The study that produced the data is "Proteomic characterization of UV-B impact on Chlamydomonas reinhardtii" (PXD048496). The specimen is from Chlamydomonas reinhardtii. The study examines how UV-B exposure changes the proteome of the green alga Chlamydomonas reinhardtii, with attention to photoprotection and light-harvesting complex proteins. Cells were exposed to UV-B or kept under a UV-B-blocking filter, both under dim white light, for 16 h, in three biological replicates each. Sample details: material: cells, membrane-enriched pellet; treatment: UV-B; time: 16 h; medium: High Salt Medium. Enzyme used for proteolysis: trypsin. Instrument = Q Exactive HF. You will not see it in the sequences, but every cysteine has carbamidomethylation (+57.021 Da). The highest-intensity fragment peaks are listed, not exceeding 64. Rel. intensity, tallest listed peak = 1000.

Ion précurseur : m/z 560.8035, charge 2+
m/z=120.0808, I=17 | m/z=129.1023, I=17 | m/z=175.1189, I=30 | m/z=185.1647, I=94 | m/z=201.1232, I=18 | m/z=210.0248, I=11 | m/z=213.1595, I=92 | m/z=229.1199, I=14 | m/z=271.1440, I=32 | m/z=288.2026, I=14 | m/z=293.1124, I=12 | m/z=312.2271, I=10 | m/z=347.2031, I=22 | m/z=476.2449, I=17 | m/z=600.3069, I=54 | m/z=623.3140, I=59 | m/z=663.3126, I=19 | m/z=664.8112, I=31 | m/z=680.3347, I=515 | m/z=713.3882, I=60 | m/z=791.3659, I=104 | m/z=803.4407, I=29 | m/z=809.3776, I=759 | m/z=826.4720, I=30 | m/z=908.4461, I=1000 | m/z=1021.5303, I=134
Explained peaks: 120.08 -> immonium F, 175.12 -> y(1), 185.16 -> a(2), 201.12 -> int. VE-CO, 213.16 -> b(2), 229.12 -> int. VE, 312.23 -> b(3), 347.20 -> y(3), 476.24 -> y(4), 623.31 -> y(5), 663.31 -> y(6)-NH3, 680.33 -> y(6), 791.37 -> y(7)-H2O, 809.38 -> y(7), 908.45 -> y(8), 1021.53 -> y(9)
Possible peptides:
  VLVEGFETAR (0.99)
Modifications: none; Chemical formula: C50H81N13O16; Monoisotopic mass: 1119.5924 Da; Precursor error: +0.0 ppm; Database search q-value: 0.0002; Organism: Chlamydomonas reinhardtii; Neutral mass: 1119.592 Da; Stretches of unproven order: T8-A9